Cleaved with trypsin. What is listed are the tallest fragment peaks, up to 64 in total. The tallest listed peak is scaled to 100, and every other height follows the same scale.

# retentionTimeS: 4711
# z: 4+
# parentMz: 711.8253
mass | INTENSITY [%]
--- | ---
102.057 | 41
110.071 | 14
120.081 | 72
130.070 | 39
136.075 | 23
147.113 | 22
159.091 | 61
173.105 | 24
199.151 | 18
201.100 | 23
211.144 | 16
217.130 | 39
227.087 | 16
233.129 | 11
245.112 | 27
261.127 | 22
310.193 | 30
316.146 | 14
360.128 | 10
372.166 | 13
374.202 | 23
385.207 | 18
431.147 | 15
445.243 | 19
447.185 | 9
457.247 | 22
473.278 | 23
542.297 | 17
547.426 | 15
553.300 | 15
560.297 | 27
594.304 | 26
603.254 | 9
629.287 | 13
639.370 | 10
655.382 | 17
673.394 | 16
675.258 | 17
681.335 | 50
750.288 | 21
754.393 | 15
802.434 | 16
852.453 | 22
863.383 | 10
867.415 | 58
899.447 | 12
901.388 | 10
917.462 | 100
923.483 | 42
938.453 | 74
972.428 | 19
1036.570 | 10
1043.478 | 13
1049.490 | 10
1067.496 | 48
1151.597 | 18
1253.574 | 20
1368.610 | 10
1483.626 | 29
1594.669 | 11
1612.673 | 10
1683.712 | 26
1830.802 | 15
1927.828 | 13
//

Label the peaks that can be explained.
y1 +K 147.11
y3 +FY 457.25
y4 +H 594.30
y5 +S 681.34
y6 +W 867.42
y7 +A 938.45
y8 +E 1067.50
y9 +W 1253.57
y10 +D 1368.61
y11 +D 1483.63
y12 +E 1612.67
y13 +A 1683.71
y15 +PF 1927.83
b2 +YP 261.13
b4 +IV 473.28
b6 +SI 673.39
b7 +E 802.43
b8 +D 917.46
y8-H2O 1049.49
y12-H2O 1594.67
b5-H2O 542.30
b6-H2O 655.38
b8-H2O 899.45
a2 233.13
int PI 211.14
int SHF 372.17
int PIVSIE 639.37
int PFAEDD 675.26
imm H 110.07
imm F 120.08
imm Y 136.08
imm W 159.09

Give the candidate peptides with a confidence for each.
1. YPIVSIEDPFAEDDWEAWSHFYK, probability 0.98

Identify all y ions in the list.
y1, y3, y4, y5, y6, y7, y8, y9, y10, y11, y12, y13 and y15.

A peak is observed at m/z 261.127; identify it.
The ion b2 gives the peak at m/z 261.127; it corresponds to the first 2 residues (YP), charge 1+.

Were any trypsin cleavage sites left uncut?
None were missed.

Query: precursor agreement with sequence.
Theoretical m/z = 711.8262, thus error = -1.2 ppm.